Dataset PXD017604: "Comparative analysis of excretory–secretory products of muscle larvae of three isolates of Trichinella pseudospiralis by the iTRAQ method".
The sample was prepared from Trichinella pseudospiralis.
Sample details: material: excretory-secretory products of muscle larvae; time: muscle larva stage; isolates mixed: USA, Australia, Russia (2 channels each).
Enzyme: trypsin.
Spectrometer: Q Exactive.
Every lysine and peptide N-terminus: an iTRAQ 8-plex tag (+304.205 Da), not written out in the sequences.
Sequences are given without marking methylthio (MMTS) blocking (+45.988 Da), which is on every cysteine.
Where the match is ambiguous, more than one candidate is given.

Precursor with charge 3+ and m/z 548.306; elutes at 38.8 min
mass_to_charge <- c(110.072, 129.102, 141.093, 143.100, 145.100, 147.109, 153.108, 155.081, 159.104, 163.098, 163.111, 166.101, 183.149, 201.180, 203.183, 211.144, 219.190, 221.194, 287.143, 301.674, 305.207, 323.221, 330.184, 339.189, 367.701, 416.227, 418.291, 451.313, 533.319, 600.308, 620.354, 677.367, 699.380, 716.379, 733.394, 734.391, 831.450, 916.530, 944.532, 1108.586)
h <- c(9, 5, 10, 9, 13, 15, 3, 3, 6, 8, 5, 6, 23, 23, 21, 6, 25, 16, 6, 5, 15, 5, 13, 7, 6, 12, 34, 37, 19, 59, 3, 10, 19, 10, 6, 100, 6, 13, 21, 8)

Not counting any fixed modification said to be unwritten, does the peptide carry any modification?
No reportable modification.

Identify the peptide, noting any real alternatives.
IDSGGPLVCK
Match confidence: secure
Runners-up: none found

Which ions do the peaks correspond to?
155.081 -> GP internal | 183.149 -> PL-CO internal | 211.144 -> PL internal | 305.207 -> tag ion | 418.291 -> b1 | 451.313 -> y1 | 533.319 -> b2 | 600.308 -> y2 | 620.354 -> b3 | 677.367 -> b4 | 699.380 -> y3 | 716.379 -> b5-H2O | 734.391 -> b5 | 831.450 -> b6 | 916.530 -> a7 | 944.532 -> b7

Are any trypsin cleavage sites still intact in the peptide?
None present.

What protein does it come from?
Serine protease 30 (Tmprss15, A0A0V1F0K8), residues 868 to 877; it is shared, with other genes numbering 3.